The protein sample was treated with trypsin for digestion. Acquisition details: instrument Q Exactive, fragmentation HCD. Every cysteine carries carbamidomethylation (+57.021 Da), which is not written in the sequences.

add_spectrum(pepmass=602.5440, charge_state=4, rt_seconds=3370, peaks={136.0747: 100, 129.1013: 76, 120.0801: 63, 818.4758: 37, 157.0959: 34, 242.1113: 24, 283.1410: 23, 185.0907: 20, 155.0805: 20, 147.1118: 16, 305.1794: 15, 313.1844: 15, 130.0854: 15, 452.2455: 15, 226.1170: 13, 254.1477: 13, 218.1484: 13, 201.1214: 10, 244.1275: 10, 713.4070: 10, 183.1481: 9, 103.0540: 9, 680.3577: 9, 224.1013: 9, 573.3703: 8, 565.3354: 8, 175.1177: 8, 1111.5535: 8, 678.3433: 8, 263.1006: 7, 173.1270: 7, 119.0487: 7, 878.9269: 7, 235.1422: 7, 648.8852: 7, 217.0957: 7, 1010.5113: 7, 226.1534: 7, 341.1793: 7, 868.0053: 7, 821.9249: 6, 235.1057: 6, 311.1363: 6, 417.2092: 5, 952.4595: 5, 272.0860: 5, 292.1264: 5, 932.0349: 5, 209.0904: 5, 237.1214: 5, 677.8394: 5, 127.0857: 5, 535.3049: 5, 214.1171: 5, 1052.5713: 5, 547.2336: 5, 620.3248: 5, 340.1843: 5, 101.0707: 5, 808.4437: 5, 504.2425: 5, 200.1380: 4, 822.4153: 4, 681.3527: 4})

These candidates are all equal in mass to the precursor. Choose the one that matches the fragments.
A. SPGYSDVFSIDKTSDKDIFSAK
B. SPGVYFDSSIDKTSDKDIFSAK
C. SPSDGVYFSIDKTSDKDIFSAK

Candidate B. For the b and y ions, the match counts are 13 for A, 17 for B and 12 for C.

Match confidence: 99%
Explained peaks: y1 +K = 147.1118; y2 +A = 218.1484; y3 +S = 305.1794; y4 +F = 452.2455; y5 +I = 565.3354; y6 +D = 680.3577; y7 +K = 808.4437; y9 +SD = 1010.5113; y10 +T = 1111.5535; y11^2 +K = 620.3248; y12^2 +D = 677.8394; y16^2 = 878.9269; y17^2 +F = 952.4595; b2 +SP = 185.0907; b3 +G = 242.1113; b4 +V = 341.1793; b5 +Y = 504.2425; y1-H2O = 129.1013; y1-NH3 = 130.0854; y2-H2O = 200.1380; y2-NH3 = 201.1214; b3-H2O = 224.1013; a2 = 157.0959; a3 = 214.1171; a4 = 313.1844; int(PG-CO) = 127.0857; int(PG) = 155.0805; int(FS-H2O) = 217.0957; int(FS) = 235.1057; int(DK) = 244.1275; int(PGV) = 254.1477; int(FD) = 263.1006; int(YF-CO) = 283.1410; int(YF) = 311.1363; int(PGVY) = 417.2092; F immonium = 120.0801; Y immonium = 136.0747; y12^2 isotope = 678.3433